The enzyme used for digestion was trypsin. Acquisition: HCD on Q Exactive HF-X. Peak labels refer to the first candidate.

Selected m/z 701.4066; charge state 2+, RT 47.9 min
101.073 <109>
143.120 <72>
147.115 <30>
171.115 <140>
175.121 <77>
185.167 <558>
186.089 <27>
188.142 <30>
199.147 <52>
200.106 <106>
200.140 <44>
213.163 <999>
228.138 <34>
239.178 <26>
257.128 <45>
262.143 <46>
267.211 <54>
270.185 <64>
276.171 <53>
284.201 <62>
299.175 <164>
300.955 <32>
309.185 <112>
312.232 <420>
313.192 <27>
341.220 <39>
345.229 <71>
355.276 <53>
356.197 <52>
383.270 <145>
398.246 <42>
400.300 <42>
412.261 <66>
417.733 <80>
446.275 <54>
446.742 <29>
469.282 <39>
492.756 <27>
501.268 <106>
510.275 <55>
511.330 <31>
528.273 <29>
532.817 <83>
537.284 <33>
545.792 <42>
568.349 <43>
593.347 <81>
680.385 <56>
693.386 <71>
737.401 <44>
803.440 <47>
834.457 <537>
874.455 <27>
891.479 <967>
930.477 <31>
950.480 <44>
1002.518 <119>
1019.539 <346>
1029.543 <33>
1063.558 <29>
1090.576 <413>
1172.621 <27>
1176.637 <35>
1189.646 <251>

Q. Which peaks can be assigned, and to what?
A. {"175.121": "y1+", "345.229": "y3+", "446.275": "y4+", "593.347": "y5+", "680.385": "y6+", "737.401": "y7+", "834.457": "y8+", "417.733": "y8++", "891.479": "y9+", "1019.539": "y10+", "510.275": "y10++", "1090.576": "y11+", "545.792": "y11++", "1189.646": "y12+", "213.163": "b2+", "312.232": "b3+", "383.270": "b4+", "511.330": "b5+", "568.349": "b6+", "874.455": "y9-NH3+", "1002.518": "y10-NH3+", "501.268": "y10-H2O++", "537.284": "y11-NH3++", "1172.621": "y12-NH3+", "185.167": "a2+", "355.276": "a4+", "143.120": "internal VA-CO", "171.115": "internal VA", "186.089": "internal QG", "199.147": "internal VV", "200.106": "internal AQ", "257.128": "internal AQG", "270.185": "internal VVA", "299.175": "internal VAQ", "356.197": "internal VAQG", "398.246": "internal VVAQ", "101.073": "imm(Q)"}

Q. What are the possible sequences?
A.
  IVVAQGPGSFTGLR - confident